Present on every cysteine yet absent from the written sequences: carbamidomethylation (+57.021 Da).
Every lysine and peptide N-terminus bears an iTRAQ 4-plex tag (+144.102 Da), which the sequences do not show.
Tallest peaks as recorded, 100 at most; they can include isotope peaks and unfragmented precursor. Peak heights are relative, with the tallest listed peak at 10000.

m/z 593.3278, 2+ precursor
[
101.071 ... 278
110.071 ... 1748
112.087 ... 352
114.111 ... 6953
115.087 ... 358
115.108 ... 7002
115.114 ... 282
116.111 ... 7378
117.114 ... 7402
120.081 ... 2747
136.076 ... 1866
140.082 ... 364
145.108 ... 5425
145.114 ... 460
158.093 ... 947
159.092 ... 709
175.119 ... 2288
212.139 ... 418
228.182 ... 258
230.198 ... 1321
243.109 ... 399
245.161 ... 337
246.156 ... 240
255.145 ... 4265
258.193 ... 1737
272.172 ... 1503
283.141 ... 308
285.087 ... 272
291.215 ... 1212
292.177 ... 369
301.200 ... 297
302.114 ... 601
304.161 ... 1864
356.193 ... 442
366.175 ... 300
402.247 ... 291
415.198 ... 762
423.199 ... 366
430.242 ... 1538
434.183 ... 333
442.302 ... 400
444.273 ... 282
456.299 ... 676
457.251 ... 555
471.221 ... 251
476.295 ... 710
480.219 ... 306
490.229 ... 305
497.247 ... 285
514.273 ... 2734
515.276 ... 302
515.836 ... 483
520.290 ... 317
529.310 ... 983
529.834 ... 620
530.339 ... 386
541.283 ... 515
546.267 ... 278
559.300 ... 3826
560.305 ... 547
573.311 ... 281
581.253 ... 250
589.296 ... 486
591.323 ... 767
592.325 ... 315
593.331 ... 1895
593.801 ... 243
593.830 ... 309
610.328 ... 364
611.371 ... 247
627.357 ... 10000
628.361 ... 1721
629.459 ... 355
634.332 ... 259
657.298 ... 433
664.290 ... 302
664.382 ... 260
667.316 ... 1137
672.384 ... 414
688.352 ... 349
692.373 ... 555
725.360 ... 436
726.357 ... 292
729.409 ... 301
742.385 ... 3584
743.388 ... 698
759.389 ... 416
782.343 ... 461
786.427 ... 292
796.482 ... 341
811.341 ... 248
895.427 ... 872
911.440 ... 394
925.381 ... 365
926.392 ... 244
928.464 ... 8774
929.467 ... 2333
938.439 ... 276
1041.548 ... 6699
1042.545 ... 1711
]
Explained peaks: 175.119: y1, 272.172: y2, 457.251: y4, 514.273: y5, 627.357: y6, 742.385: y7, 928.464: y8, 258.193: b1, 444.273: b2, 559.300: b3, 672.384: b4, 729.409: b5, 786.427: b6, 158.093: y1-NH3, 255.145: y2-NH3, 497.247: y5-NH3, 610.328: y6-NH3, 725.360: y7-NH3, 911.440: y8-NH3, 230.198: a1, 593.331: precursor++, 243.109: internal GGQ, 283.141: internal GQP, 302.114: internal WD, 356.193: internal IGGQ, 415.198: internal WDI, 101.071: imm(Q), 112.087: imm(R-NH3), 159.092: imm(W), 145.108: whole tag, 114.111: tag reporter, 115.108: tag reporter, 115.114: tag reporter, 116.111: tag reporter, 117.114: tag reporter, 515.276: y5 13C, 560.305: b3 13C, 593.830: precursor++ 13C, 628.361: y6 13C, 726.357: y7-NH3 13C, 743.388: y7 13C, 929.467: y8 13C
Assignment: LWDIGGQPR
Est. probability: 50%
Next best: IWDIGGQPR (50%)
Mass alone cannot separate the I and L versions.

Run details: The origin of the sample is Mus musculus. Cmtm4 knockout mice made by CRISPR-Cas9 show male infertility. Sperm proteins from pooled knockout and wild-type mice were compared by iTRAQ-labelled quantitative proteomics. Experimental condition: material: sperm; itraq mix: Cmtm4 knockout and wild type. The proteins were cleaved with trypsin. Acquisition was done on Q Exactive.